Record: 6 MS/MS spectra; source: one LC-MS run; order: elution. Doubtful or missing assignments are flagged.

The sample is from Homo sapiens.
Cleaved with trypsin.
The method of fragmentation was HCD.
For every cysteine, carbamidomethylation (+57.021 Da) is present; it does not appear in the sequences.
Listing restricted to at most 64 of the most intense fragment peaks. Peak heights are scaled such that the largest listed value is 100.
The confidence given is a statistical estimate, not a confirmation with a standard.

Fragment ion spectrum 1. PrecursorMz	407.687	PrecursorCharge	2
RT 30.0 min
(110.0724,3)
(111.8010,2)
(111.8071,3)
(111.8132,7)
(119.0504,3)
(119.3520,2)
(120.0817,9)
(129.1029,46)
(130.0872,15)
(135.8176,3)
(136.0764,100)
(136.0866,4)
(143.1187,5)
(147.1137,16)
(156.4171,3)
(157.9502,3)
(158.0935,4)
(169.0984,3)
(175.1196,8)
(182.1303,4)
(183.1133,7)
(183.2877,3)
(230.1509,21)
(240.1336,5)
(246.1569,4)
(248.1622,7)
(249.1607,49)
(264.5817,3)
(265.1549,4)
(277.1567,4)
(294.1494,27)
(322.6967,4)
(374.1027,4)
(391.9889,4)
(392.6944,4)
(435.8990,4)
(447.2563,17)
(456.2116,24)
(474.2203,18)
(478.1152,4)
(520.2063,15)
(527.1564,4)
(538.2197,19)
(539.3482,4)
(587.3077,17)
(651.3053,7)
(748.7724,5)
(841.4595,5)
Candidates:
* YLEDM[+15.9949]K	confident, 98%
PTMs: oxidation on M5
Calculated monoisotopic mass: 813.3579 Da
Order not fixed by the main ion series: E3-D4
Marked peaks: y_1 at 147.1137, y_2 at 294.1494, y_4 at 538.2197, y_5 at 651.3053, b_2 at 277.1567, y_1-18 at 129.1029, y_1-17 at 130.0872, y_2-64 at 230.1509, y_4-64 at 474.2203, y_4-18 at 520.2063, y_5-64 at 587.3077, a_2 at 249.1607, imm(Y) at 136.0764

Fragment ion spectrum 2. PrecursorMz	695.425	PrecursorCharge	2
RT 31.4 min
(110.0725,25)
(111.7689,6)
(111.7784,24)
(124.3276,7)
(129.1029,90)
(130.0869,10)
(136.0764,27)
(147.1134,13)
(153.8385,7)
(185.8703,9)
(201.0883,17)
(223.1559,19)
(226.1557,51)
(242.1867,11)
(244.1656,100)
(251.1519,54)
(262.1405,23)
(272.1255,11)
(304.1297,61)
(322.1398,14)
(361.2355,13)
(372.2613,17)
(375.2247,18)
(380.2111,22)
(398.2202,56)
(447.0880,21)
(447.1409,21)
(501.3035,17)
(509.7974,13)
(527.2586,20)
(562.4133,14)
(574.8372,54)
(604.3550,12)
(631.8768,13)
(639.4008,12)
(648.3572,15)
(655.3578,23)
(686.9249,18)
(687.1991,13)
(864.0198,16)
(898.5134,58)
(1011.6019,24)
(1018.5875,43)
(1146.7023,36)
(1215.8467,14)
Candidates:
* KLHIFHIEKPK	confident, 99%
PTMs: none
Calculated monoisotopic mass: 1388.8292 Da
Order not fixed by the main ion series: K1-L2, H6-I7
Marked peaks: y_1 at 147.1134, y_2 at 244.1656, y_3 at 372.2613, y_4 at 501.3035, y_7 at 898.5134, y_8 at 1011.6019, y_9^2+ at 574.8372, b_2 at 242.1867, b_5 at 639.4008, b_8 at 1018.5875, b_8^2+ at 509.7974, y_1-18 at 129.1029, y_1-17 at 130.0869, y_2-18 at 226.1557, b_3-18 at 361.2355, internal HIF at 398.2202, imm(H) at 110.0725

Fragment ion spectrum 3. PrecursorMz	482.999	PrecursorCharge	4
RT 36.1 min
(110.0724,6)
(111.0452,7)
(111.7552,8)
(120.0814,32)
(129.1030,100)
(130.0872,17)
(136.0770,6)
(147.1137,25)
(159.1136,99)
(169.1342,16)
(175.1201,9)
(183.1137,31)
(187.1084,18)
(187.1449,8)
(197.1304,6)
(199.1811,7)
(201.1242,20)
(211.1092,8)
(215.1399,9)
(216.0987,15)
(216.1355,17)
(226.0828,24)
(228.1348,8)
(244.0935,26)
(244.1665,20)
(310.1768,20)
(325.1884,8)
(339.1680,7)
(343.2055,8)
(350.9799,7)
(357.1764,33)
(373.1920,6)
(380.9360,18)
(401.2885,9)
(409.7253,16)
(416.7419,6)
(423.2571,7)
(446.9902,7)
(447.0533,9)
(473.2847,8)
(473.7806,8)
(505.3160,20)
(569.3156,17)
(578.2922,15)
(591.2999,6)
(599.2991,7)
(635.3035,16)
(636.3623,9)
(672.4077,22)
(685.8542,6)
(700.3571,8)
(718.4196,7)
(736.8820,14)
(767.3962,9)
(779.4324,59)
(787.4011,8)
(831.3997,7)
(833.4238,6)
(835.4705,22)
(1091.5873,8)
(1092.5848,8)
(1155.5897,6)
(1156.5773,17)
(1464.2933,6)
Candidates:
* INETTSKPVQMMFM[+15.9949]KK	fairly confident, 95%
PTMs: oxidation on M14
Calculated monoisotopic mass: 1927.9570 Da
Order not fixed by the main ion series: I1-N2, S6-K7, P8-Q10, F13-K15
Marked peaks: y_1 at 147.1137, y_4 at 569.3156, y_5 at 700.3571, y_6 at 831.3997, y_9 at 1155.5897, y_9^2+ at 578.2922, y_11^2+ at 685.8542, b_2 at 228.1348, b_3 at 357.1764, y_1-18 at 129.1030, y_1-17 at 130.0872, y_4-64 at 505.3160, y_5-64 at 636.3623, y_6-64 at 767.3962, y_9-64 at 1091.5873, b_2-17 at 211.1092, b_3-18 at 339.1680, imm(F) at 120.0814, y_9-64 M+1 at 1092.5848

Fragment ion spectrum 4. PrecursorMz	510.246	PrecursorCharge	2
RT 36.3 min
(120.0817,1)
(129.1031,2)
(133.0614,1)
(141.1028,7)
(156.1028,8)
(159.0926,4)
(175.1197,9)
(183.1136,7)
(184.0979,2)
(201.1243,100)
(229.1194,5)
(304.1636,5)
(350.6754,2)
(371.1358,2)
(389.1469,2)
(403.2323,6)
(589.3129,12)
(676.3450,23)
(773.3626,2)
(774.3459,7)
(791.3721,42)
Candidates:
* DIN[+0.9840]SWVER	confident, 99%
PTMs: deamidation on N3
Calculated monoisotopic mass: 1018.4720 Da
Order not fixed by the main ion series: D1-I2
Marked peaks: y_1 at 175.1197, y_2 at 304.1636, y_3 at 403.2323, y_4 at 589.3129, y_5 at 676.3450, y_6 at 791.3721, b_2 at 229.1194, y_6-18 at 773.3626, y_6-17 at 774.3459, a_2 at 201.1243, internal N[+0.9840]SW-18 at 371.1358, internal N[+0.9840]SW at 389.1469, imm(W) at 159.0926

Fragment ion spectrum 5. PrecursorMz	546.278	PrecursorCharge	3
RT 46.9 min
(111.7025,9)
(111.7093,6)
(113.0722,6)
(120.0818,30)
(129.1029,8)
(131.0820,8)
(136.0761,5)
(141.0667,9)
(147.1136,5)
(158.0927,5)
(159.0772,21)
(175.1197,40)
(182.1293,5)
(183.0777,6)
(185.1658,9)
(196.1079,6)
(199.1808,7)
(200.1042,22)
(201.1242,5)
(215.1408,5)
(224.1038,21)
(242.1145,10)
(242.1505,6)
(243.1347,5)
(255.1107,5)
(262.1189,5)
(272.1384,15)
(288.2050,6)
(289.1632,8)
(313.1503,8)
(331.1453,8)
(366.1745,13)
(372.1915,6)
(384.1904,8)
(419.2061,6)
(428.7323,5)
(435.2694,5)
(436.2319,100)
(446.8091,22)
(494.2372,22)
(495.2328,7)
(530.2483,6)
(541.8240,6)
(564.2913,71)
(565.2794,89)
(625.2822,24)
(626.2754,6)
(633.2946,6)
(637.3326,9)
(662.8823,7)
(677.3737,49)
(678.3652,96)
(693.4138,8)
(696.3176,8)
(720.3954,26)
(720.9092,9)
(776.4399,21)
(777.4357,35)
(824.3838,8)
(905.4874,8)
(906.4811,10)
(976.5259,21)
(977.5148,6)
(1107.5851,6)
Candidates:
* GTTAAQMAQ[+0.9840]VLQFNR	leaning, 70%
* GTTAAQMAQVLQ[+0.9840]FNR	doubtful, 30%
Marked peaks for the leading candidate: y_1 at 175.1197, y_2 at 289.1632, y_3 at 436.2319, y_4 at 564.2913, y_5 at 677.3737, y_6 at 776.4399, y_7 at 905.4874, y_8 at 976.5259, b_2 at 159.0772, y_1-17 at 158.0927, y_2-17 at 272.1384, y_3-17 at 419.2061, b_2-18 at 141.0667, b_3-18 at 242.1145, b_4-18 at 313.1503, b_5-18 at 384.1904, a_2 at 131.0820, internal AQ at 200.1042, internal LQ at 242.1505, internal FN at 262.1189, internal AQM at 331.1453, internal TAAQ at 372.1915, imm(F) at 120.0818

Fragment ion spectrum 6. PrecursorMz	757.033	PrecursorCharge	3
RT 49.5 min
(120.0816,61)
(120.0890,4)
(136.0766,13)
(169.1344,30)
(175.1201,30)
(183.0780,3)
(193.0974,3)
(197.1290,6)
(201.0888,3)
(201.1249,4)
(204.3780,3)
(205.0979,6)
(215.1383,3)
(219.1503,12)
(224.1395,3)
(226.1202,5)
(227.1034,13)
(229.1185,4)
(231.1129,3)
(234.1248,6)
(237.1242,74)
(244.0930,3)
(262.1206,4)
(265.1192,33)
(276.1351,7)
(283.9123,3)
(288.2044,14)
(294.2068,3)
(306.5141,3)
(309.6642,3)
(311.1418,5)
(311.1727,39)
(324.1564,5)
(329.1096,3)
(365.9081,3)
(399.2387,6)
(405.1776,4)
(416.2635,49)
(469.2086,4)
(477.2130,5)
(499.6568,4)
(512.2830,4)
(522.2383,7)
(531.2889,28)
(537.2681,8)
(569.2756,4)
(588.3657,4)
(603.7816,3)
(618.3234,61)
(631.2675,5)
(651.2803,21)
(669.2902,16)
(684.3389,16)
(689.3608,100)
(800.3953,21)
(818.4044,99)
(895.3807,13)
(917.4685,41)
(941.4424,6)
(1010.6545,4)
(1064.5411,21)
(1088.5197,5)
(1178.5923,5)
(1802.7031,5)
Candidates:
* TYFGAEPQ[+0.9840]PVNFVEASDQIR	confident, 98%
PTMs: deamidation on Q8
Calculated monoisotopic mass: 2268.0699 Da
Order not fixed by the main ion series: T1-Y2, F3-G4, A5-E6, P7-Q8, P9-V10
Marked peaks: y_1 at 175.1201, y_2 at 288.2044, y_3 at 416.2635, y_4 at 531.2889, y_5 at 618.3234, y_5^2+ at 309.6642, y_6 at 689.3608, y_7 at 818.4044, y_8 at 917.4685, y_9 at 1064.5411, y_10 at 1178.5923, b_2 at 265.1192, b_4 at 469.2086, b_6 at 669.2902, b_8 at 895.3807, y_3-17 at 399.2387, y_7-18 at 800.3953, b_5-18 at 522.2383, b_6-18 at 651.2803, a_2 at 237.1242, internal PV-28 at 169.1344, internal AE-18 at 183.0780, internal PV at 197.1290, internal AE at 201.0888, internal VE-28 at 201.1249, internal FG at 205.0979, internal EP at 227.1034, internal VE at 229.1185, internal NF-28 at 234.1248, internal DQ at 244.0930, internal NF at 262.1206, internal FGA at 276.1351, internal YF at 311.1418, internal PVN at 311.1727, internal PQ[+0.9840]P at 324.1564, internal FGAE at 405.1776, internal PQ[+0.9840]PVN at 537.2681, internal PQ[+0.9840]PVNF at 684.3389, imm(F) at 120.0816, imm(Y) at 136.0766